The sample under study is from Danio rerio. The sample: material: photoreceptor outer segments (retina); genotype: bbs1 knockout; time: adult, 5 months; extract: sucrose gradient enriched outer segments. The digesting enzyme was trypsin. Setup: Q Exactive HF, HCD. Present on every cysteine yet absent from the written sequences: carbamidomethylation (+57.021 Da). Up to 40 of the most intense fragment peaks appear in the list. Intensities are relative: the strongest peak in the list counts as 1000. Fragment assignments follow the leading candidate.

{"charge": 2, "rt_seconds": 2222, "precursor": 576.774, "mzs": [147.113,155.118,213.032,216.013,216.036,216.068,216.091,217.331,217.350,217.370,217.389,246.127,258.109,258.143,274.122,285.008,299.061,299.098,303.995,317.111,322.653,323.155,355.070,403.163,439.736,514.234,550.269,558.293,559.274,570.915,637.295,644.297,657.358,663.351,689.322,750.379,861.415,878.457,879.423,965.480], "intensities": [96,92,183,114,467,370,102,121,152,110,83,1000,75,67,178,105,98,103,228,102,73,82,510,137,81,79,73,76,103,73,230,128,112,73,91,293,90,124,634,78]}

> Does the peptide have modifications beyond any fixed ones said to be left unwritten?
Negative.

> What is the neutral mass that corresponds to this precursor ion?
1151.533 Da, calculated as (m/z − 1.00728) × 2.

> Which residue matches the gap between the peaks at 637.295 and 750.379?
The spacing comes out at 113.084. That corresponds to leucine or isoleucine (L/I), residue mass 113.084.

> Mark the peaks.
| m/z | ion |
|---|---|
| 246.127 | a2 |
| 879.423 | y8 |
| 750.379 | y7 |
| 637.295 | y6 |
| 274.122 | b2 |
| 403.163 | b3 |
| 147.113 | y1 |
| 861.415 | y8-18 |
| 550.269 | y5 |

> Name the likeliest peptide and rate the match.
1. CIELSCGSVK | 0.99

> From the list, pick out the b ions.
b2 and b3.

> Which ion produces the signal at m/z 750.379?
Peak m/z 750.379 -> y7: the last 7 residues (LSCGSVK), charge 1+.

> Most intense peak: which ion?
At m/z 246.127 the ion is a2, which denotes the first 2 residues (CI), charge 1+, minus CO.